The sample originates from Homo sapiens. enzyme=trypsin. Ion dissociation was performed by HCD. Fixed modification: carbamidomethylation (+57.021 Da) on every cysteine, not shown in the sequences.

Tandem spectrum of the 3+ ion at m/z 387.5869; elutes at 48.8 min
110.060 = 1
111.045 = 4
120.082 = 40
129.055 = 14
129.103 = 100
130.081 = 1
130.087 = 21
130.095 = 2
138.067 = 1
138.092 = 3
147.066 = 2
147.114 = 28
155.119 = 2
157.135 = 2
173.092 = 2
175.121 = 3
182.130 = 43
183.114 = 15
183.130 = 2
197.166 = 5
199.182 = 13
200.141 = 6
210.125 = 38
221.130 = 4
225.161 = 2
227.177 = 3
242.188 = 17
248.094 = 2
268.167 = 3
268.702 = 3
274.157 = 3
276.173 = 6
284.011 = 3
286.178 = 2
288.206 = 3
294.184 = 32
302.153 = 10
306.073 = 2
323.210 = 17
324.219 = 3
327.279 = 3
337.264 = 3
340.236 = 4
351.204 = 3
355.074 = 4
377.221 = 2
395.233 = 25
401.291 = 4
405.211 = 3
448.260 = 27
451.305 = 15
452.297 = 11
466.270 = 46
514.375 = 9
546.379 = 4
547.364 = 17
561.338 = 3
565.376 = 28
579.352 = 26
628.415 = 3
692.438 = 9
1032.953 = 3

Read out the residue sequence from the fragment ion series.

The neutral mass is 1159.739 Da for the 3+ precursor at m/z 387.5869.

We read the y series from the C-terminus, starting from water plus a proton (19.018):
y1 147.114: +128.096 = K
y2 294.184: +147.070 = F
y3 395.233: +101.049 = T
y4 466.270: +71.037 = A
y5 579.352: +113.082 = L/I
y6 692.438: +113.086 = L/I
Interval from the last y ion to the full peptide (MH+): 468.31 = a gap of unknown composition

Sequence with mass gaps: (468.31 Da)LLATFK. L stands for leucine or isoleucine, which have the same mass.

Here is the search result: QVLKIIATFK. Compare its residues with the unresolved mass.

QVLK weighs 468.306, for the gap of 468.31.
Total: 1159.733 Da calculated, 1159.739 Da from the precursor.

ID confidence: near certain, 99%
Marked peaks: y1 at 147.114; y2 at 294.184; y3 at 395.233; y4 at 466.270; y5 at 579.352; y6 at 692.438; y1-H2O at 129.103; y1-NH3 at 130.087; y2-H2O at 276.173; y3-H2O at 377.221; y4-H2O at 448.260; y5-H2O at 561.338; b2-H2O at 210.125; b3-H2O at 323.210; b4-H2O at 451.305; b4-NH3 at 452.297; b5-NH3 at 565.376; a2 at 200.141; int(AT) at 173.092; int(II-CO) at 199.182; int(II) at 227.177; int(LK) at 242.188; int(IAT-H2O) at 268.167; int(IAT) at 286.178; Imm-F at 120.082